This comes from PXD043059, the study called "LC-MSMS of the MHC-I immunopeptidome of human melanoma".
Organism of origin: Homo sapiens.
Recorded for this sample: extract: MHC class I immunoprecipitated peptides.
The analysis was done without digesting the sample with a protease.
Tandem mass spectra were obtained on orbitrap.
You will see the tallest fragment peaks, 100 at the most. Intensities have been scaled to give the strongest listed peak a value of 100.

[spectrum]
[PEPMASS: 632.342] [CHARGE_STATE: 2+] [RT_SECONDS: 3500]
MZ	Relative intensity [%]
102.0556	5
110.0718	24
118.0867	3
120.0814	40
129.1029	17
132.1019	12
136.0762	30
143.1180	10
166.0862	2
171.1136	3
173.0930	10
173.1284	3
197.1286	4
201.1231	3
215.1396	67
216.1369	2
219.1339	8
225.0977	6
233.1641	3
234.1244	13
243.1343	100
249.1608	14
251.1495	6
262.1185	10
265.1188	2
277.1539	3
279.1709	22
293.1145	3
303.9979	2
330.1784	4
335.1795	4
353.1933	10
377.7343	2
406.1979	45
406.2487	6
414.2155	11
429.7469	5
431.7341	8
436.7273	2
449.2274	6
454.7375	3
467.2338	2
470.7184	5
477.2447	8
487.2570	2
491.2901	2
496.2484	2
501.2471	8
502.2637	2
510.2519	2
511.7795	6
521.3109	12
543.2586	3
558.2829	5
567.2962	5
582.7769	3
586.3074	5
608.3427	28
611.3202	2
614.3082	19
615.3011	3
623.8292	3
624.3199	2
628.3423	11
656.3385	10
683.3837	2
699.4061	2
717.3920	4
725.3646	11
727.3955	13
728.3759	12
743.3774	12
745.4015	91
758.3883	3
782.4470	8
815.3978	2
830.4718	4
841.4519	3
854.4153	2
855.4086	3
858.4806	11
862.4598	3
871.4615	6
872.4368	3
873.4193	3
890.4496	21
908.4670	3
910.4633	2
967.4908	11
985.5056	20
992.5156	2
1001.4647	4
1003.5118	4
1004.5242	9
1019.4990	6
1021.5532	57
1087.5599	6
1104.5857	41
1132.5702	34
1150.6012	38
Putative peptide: IEYIHSKNFI
Assignment confidence: almost certain, 99%
Molecular formula: C60H90N14O16
Theoretical neutral mass: 1262.6659 Da
Explained intensity: 79%
Bond coverage: 9 of 9
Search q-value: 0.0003
Residues whose order the peaks leave open: none
Peak labels:
mz,ion
132.1019,y1 +I
279.1709,y2 +F
521.3109,y4 +KN
608.3427,y5 +S
745.4015,y6 +H
858.4806,y7 +I
429.7469,y7^2
1021.5532,y8 +Y
1150.6012,y9 +E
243.1343,b2 +IE
406.1979,b3 +Y
656.3385,b5 +IH
743.3774,b6 +S
871.4615,b7 +K
985.5056,b8 +N
1132.5702,b9 +F
727.3955,y6-H2O
728.3759,y6-NH3
841.4519,y7-NH3
1004.5242,y8-NH3
502.2637,y8-H2O^2
567.2962,y9-NH3^2
725.3646,b6-H2O
967.4908,b8-H2O
558.2829,b9-NH3^2
215.1396,a2
628.3423,a5
1104.5857,a9
623.8292,prec-NH3^2
216.1369,SK internal
225.0977,HS internal
234.1244,NF-CO internal
249.1608,YI-CO internal
251.1495,IH internal
262.1185,NF internal
265.1188,EY-CO internal
277.1539,YI internal
293.1145,EY internal
330.1784,SKN internal
353.1933,HSK internal
414.2155,YIH internal
467.2338,HSKN internal
477.2447,SKNF internal
501.2471,YIHS internal
543.2586,EYIH internal
102.0556,imm. E
110.0718,imm. H
120.0814,imm. F
136.0762,imm. Y